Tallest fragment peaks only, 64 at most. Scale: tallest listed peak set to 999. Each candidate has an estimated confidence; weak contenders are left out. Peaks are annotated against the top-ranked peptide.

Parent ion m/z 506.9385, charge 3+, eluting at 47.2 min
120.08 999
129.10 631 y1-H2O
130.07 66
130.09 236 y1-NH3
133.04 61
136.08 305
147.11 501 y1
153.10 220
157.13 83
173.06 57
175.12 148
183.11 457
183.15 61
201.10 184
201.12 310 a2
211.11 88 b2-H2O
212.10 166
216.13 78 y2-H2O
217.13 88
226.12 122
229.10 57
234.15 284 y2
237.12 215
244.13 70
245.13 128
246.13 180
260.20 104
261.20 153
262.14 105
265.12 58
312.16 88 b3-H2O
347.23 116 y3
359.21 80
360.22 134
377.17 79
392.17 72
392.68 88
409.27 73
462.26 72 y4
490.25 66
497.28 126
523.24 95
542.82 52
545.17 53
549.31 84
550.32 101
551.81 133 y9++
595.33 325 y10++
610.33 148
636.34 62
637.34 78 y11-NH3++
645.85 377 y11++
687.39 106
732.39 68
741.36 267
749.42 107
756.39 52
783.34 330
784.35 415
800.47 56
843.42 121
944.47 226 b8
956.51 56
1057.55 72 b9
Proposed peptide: EVTSLREELDISK (0.99)
Modifications: none; Elemental formula: C64H111N17O25; Theoretical neutral mass: 1517.7937 Da; Precursor error: -0.0 ppm; Matched intensity: 34%; Bonds covered: 8 of 12; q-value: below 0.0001; Source protein: C1q domain-containing protein (LOC127369262, A0A8C4H1B5); Location: 142-154; Taxon: Dicentrarchus labrax; Order taken from the database: E1-V2, L5-E8

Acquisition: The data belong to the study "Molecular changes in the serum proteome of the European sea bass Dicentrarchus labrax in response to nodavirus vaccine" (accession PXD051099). Sampled organism(s): Dicentrarchus labrax. The study characterises the serum proteome of European sea bass by shotgun proteomics and compares serum from fish vaccinated against red-spotted grouper nervous necrosis nodavirus (RGNNV) with serum from unvaccinated fish. Sample details: material: blood serum. The proteins had been digested by trypsin. The instrument used was Orbitrap Exploris 480.